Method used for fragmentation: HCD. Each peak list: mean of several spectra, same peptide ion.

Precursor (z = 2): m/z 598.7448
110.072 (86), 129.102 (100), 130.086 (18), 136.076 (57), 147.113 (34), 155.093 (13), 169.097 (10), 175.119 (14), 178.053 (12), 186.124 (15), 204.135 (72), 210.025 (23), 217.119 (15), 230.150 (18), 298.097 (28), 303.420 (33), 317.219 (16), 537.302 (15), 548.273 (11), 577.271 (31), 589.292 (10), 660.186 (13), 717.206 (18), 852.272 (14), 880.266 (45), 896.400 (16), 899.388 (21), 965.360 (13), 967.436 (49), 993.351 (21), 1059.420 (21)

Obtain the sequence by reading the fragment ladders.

With a charge of 2+, the precursor at m/z 598.7448 amounts to 1195.475 Da as a neutral molecule.

The y series goes from the C-terminus, and its starting value is water plus a proton (19.018):
y1 147.113: +128.095 = K
y2 204.135: +57.022 = G
y3 317.219: +113.084 = L/I
y5 537.302: +220.083 = a gap, perhaps G + Y
y 899.388: +362.086 = residues left unassigned
y 1059.420: +160.032 = a gap, perhaps C + G
From the last y ion to the intact peptide (MH+): 137.06 = H

b series from the N-terminal end, starting value H+ (1.007):
b 298.097: +297.090 = residues left unassigned
b 660.186: +362.089 = residues left unassigned
b 717.206: +57.020 = G
b 880.266: +163.060 = Y
b 993.351: +113.085 = L/I
How far from the last b ion to MH+ minus water? 185.12 = a gap, perhaps G + K

From these steps alone: H{160.032}{362.089}GYLGK. Any L could be I.

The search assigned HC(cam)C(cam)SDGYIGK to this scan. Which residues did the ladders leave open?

- C(cam): calculated 160.031, observed 160.032
- C(cam)SD: calculated 362.090, observed 362.089
Total: 1195.475 Da calculated, 1195.475 Da from the precursor.

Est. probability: 99%
Fragment ions:
* 147.113 = y1
* 204.135 = y2
* 317.219 = y3
* 537.302 = y5
* 899.388 = y8
* 1059.420 = y9
* 298.097 = b2
* 660.186 = b5
* 717.206 = b6
* 880.266 = b7
* 993.351 = b8
* 129.102 = y1-H2O
* 130.086 = y1-NH3
* 186.124 = y2-H2O
* 852.272 = a7
* 965.360 = a8
* 110.072 = imm(H)
* 136.076 = imm(Y)